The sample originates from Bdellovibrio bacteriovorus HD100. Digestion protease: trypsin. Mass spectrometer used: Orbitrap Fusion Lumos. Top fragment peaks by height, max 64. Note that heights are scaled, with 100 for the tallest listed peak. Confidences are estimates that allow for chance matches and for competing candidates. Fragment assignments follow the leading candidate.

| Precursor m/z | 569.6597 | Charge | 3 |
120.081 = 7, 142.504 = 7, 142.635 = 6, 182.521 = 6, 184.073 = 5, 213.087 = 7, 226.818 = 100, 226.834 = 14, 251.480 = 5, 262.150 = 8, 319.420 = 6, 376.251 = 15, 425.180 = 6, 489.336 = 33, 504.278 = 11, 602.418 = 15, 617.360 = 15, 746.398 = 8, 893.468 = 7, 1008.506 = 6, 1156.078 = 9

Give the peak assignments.
m/z 262.15: y2 +SR
m/z 504.28: y4 +IE
m/z 617.36: y5 +I
m/z 746.40: y6 +E
m/z 893.47: y7 +F
m/z 1008.51: y8 +D
m/z 376.25: b1 +[+304.2071]-A
m/z 489.34: b2 +L
m/z 602.42: b3 +L
m/z 213.09: int PD
m/z 120.08: imm F

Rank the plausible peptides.
[+304.2071]-ALLPDFEIIESR
Assignment confidence: 0.99

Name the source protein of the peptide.
Predicted hydrolase of HD superfamily (Bd2777, Q6MJK0), residues 105 to 116.

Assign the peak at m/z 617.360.
m/z: 617.360 | Ion: y5 | Description: the last 5 residues (IIESR), charge 1+

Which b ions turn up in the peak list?
b1, b2 and b3.